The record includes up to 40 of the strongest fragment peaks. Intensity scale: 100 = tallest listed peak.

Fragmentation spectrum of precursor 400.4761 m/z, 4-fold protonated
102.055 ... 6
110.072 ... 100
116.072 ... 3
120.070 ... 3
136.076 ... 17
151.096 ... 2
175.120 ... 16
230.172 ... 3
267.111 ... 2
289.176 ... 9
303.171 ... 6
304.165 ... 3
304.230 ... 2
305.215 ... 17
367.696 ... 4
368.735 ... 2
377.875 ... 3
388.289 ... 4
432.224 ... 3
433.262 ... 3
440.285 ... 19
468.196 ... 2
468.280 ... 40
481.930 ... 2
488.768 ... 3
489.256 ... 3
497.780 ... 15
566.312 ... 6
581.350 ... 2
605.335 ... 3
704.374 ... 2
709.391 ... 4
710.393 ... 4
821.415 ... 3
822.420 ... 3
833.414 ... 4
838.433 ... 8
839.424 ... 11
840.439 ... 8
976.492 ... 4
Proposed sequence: [TMTpro]-YHEEK[TMTpro]ER (high)
Modifications: a TMTpro tag on the N-terminus and a TMTpro tag on K5; Elemental formula: C58[13C]14H113N15[15N]4O21; Mass error: +2.7 ppm; Share of listed intensity explained: 78%; Bond coverage: 6 of 6; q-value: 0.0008; Protein match: Splicing factor 3A subunit 3 (Sf3a3, Q9D554); Location: 11-17; Taxon: Mus musculus; Stretches of unproven order: none
Fragment matches:
immonium E: 102.06
immonium H: 110.07
immonium Y: 136.08
y1: 175.12
internal-HE: 267.11
y4(3+): 289.18
b2(2+): 303.17
y2: 304.17
tag ion: 305.22
b3(2+): 367.70
y3(2+): 368.74
y6(3+): 377.88
y4(2+): 433.26
a1: 440.29
b1: 468.28
y5-H2O(2+): 488.77
y5(2+): 497.78
y6(2+): 566.31
b2: 605.34
b6-NH3(2+): 704.37

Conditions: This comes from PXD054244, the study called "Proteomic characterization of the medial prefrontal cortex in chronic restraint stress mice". Sample: Mus musculus. Sample conditions: material: medial prefrontal cortex. Proteins were subjected to digestion with trypsin. Spectra from Orbitrap Fusion Lumos.